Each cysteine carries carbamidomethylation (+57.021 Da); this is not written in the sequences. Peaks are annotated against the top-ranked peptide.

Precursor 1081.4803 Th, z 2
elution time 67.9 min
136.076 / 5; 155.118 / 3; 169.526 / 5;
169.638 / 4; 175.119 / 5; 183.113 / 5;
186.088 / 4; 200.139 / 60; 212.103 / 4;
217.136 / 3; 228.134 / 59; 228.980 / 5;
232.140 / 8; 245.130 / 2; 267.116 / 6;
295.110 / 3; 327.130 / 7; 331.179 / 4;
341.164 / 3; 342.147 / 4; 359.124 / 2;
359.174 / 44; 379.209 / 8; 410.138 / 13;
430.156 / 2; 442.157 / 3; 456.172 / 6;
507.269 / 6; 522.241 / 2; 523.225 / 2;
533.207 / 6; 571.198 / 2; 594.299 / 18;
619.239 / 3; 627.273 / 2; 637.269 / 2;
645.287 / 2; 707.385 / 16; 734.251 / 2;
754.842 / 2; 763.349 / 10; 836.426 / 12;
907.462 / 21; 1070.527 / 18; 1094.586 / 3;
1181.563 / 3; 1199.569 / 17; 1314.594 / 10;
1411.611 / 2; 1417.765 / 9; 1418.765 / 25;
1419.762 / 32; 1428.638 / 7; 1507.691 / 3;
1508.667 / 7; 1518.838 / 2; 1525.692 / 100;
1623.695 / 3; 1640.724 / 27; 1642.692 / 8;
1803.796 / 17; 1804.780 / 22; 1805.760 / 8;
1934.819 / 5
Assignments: y1 +R at 175.119, y2 +G at 232.140, y3 +F at 379.209, y4 +Q at 507.269, y5 +S at 594.299, y6 +L at 707.385, y7 +E at 836.426, y8 +A at 907.462, y9 +Y at 1070.527, y10 +E at 1199.569, y11 +D at 1314.594, y12 +N at 1428.638, y13 +P at 1525.692, y13++ at 763.349, y14 +D at 1640.724, y15 +Y at 1803.796, y16 +M at 1934.819, b2 +NL at 228.134, b3 +M at 359.174, b4 +Y at 522.241, b5 +D at 637.269, y10-H2O at 1181.563, y12-NH3 at 1411.611, y13-H2O at 1507.691, y13-NH3 at 1508.667, y13-NH3++ at 754.842, y14-NH3 at 1623.695, b3-H2O at 341.164, b3-NH3 at 342.147, a2 at 200.139, a3 at 331.179, internal-PN at 212.103, internal-LM-CO at 217.136, internal-LM at 245.130, internal-MY-CO at 267.116, internal-MY at 295.110, internal-DPN at 327.130, internal-MYD at 410.138, internal-DPND at 442.157, internal-PNDE at 456.172, internal-LMYD at 523.225, internal-PNDEY at 619.239, imm Y at 136.076
Match: NLMYDPNDEYAELSQFGR (0.90) / NLMYDPNDEYAEISQFGR (0.10)
Modified residues: none | Calculated mass: 2160.9422 Da | Error: +1.8 ppm | Matched intensity: 79% | Measured neutral mass: 2160.946 Da

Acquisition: Recorded for this sample: organism: Metallosphaera javensis; material: whole cells; treatment: none (host monoculture). enzyme=trypsin. Peptides were fragmented with HCD and the spectra were recorded on Orbitrap Exploris 480.